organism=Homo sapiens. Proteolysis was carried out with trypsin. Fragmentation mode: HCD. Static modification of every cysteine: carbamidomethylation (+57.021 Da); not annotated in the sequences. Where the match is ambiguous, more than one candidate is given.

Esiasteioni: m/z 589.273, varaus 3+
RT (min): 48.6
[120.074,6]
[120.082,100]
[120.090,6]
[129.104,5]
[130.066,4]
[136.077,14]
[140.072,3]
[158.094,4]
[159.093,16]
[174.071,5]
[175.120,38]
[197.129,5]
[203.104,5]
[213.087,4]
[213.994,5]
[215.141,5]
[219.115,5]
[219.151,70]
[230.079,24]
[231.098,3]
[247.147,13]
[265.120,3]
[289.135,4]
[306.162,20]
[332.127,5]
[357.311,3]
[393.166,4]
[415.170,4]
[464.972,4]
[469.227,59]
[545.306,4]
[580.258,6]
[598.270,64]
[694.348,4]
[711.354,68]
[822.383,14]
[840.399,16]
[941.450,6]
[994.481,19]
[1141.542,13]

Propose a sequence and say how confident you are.
* FVDGGMFATELEYMR (0.99)

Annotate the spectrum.
120.082 -> immonium F, 219.151 -> a2, 711.354 -> y5, 598.270 -> y4, 469.227 -> y3, 175.120 -> y1, 230.079 -> int DGG, 306.162 -> y2, 994.481 -> y8-H2O, 840.399 -> y6, 822.383 -> y6-H2O, 136.077 -> immonium Y, 1141.542 -> y9-H2O, 247.147 -> b2, 941.450 -> y7, 580.258 -> y4-H2O, 203.104 -> int TE-CO, 219.115 -> int FA, 158.094 -> y1-NH3, 213.087 -> int TE-H2O, 289.135 -> y2-NH3, 231.098 -> int TE

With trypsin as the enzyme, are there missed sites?
The peptide contains none.

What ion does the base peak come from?
m/z 120.082 is assigned as immonium F, that is, the immonium ion of phenylalanine.